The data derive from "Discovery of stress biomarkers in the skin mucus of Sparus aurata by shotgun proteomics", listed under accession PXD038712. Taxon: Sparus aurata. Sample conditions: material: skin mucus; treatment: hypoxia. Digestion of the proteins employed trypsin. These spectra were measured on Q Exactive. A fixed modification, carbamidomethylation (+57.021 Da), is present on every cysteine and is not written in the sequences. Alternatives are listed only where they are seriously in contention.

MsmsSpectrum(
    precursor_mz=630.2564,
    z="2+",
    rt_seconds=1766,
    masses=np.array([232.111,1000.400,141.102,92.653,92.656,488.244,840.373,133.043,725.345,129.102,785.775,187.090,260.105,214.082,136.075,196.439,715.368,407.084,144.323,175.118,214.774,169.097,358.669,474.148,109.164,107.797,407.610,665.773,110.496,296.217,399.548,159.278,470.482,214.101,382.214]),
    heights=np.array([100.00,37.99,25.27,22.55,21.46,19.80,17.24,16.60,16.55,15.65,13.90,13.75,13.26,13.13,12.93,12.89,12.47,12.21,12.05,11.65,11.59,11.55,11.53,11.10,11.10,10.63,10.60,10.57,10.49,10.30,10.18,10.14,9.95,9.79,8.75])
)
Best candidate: CVCDFTNSEK [high, 90%]
Modifications: only the fixed ones
Chemical formula: C50H78N14O20S2
Explained intensity: 37%
Protein: Olfactomedin-4-like (LOC115586936, A0A671WHA5)
Taxon: Sparus aurata
Fragment assignments: 232.111: a2 | 1000.400: y8 | 840.373: y7 | 133.043: a1 | 725.345: y6 | 129.102: y1-18 | 260.105: b2